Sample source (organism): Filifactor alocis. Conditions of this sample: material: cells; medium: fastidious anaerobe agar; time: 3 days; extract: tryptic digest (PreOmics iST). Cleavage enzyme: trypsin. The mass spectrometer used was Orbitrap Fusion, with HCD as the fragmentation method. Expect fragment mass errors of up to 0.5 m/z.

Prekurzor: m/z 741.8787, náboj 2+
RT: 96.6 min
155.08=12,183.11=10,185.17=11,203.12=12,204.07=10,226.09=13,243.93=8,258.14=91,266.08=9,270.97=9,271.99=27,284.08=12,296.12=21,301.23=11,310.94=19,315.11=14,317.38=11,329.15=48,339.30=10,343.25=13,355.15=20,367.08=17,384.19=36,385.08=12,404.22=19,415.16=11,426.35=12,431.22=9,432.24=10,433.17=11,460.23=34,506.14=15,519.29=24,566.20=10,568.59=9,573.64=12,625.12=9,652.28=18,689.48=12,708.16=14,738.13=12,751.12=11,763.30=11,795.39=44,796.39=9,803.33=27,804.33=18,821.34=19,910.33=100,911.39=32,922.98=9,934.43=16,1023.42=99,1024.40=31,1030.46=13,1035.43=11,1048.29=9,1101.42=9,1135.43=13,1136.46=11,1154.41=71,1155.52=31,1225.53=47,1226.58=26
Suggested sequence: SGLAMIDYLDSLGK
Conf.: 0.99
Molecular formula: C65H107N15O22S | Matched intensity: 54% | Bonds covered: 8 of 13 | Observed mass: 1481.743 Da
Annotated peaks: 204.07 is y2, 258.14 is b3, 301.23 is a4, 329.15 is b4, 404.22 is y4, 432.24 is a5, 460.23 is b5, 519.29 is y5, 795.39 is y7, 796.39 is y7 isotope, 910.33 is y8, 911.39 is y8 isotope, 1023.42 is y9, 1024.40 is y9 isotope, 1154.41 is y10, 1155.52 is y10 isotope, 1225.53 is y11, 1226.58 is y11 isotope